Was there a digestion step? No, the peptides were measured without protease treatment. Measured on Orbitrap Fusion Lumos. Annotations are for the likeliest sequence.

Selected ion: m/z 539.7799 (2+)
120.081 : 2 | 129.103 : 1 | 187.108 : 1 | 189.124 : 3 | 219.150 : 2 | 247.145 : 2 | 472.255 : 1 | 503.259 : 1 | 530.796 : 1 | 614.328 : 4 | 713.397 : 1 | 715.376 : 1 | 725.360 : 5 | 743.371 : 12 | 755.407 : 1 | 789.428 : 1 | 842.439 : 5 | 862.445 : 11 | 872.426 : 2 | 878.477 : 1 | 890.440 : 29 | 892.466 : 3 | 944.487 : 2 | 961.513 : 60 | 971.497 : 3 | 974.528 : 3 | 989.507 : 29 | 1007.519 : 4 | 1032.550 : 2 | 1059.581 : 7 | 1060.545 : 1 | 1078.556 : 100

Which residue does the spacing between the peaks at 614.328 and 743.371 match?
Taking the difference yields 129.043, in agreement with glutamate (E), residue mass 129.043.

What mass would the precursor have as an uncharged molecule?
Neutral mass: 1077.545 Da; formula: (m/z − 1.00728) × 2.

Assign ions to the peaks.
120.081,immonium F
189.124,y2
614.328,b5
715.376,a6
725.360,b6-H2O
743.371,b6
862.445,a7
872.426,b7-H2O
878.477,y7
890.440,b7
961.513,a8
971.497,b8-H2O
989.507,b8
1007.519,y8
1078.556,p

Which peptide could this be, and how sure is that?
{"AEREKEFVA": "99%"}

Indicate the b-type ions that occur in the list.
b5, b6, b7 and b8.

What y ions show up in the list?
y2, y7 and y8.

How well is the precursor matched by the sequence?
From the calculated m/z, 539.7800, an error of -0.2 ppm follows.